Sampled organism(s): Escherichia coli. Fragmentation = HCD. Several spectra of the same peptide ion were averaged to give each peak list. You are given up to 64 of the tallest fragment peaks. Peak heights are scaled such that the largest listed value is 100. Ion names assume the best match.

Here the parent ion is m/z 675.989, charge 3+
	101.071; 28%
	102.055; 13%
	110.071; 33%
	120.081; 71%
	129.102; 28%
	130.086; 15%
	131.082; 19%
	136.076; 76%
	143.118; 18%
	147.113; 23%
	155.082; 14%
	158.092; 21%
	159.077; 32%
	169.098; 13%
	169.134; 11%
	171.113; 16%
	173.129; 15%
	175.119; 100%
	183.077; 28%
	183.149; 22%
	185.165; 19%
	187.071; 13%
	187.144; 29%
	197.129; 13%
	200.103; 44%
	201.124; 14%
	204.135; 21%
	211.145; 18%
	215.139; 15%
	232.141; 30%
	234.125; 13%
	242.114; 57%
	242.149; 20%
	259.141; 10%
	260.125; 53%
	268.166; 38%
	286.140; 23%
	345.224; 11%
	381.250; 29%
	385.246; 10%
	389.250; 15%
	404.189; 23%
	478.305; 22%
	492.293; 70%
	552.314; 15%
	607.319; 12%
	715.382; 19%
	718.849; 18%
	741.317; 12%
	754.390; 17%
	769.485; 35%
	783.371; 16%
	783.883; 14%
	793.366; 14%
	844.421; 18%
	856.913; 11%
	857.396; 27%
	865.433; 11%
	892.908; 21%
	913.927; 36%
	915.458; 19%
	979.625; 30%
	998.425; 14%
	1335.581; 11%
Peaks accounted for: 175.119: y1 +R, 389.250: y3 +LT, 552.314: y4 +Y, 715.382: y5 +Y, 844.421: y6 +E, 915.458: y7 +A, 793.366: y12^2+, 857.396: y13^2+ +Q, 892.908: y14^2+ +A, 242.149: b3 +GAL, 741.317: b7, 998.425: b9 +EQ, 158.092: y1-NH3, 259.141: y2-NH3, 101.071: a2, 102.055: imm(E), 136.076: imm(Y)
Rank 1: GALAQYDEQLAEYYLTR + a sodium ion in place of a proton (+21.982 Da) (site open) [0.99]
Protein: Oxygen-insensitive NADPH nitroreductase (nfsA, P17117) | Position in protein: 187-203 | Taxon: Escherichia coli